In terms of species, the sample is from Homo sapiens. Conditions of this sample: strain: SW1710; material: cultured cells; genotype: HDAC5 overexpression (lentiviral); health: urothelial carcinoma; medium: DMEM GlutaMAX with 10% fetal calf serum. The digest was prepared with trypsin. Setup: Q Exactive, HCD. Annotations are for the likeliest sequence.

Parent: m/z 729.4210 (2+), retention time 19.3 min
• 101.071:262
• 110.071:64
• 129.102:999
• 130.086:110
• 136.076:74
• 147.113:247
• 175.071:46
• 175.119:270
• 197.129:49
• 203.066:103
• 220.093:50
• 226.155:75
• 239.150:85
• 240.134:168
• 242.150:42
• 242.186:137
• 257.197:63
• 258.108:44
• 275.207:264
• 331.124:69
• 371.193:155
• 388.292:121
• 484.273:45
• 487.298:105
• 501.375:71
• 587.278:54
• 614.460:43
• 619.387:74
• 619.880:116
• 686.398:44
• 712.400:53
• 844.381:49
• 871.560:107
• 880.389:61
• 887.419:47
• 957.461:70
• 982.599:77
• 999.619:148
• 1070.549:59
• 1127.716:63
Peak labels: {"147.113": "y1 +K", "275.207": "y2 +K", "388.292": "y3 +L", "501.375": "y4 +L", "614.460": "y5 +L", "871.560": "y7 +EQ", "999.619": "y8 +Q", "1127.716": "y9 +K", "203.066": "b2 +SD", "331.124": "b3 +Q", "587.278": "b5 +KQ", "844.381": "b7 +EQ", "957.461": "b8 +L", "1070.549": "b9 +L", "129.102": "y1-18", "130.086": "y1-17", "257.197": "y2-18", "982.599": "y8-17", "619.387": "y10-18^2", "619.880": "y10-17^2", "175.071": "a2", "371.193": "internal EQL", "484.273": "internal EQLL", "101.071": "Imm-Q"}
Match: SDQKQEQLLLKK, very high, 99%
PTMs: none
Formula: C63H112N18O21
Theoretical neutral mass: 1456.8249 Da
Bond coverage: 9 of 11
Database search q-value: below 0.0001
Source protein: Signal transducer and activator of transcription 1-alpha/beta (STAT1, P42224)
Location: 190-201
Organism: Homo sapiens
Residues whose order the peaks leave open: S1-D2, E6-Q7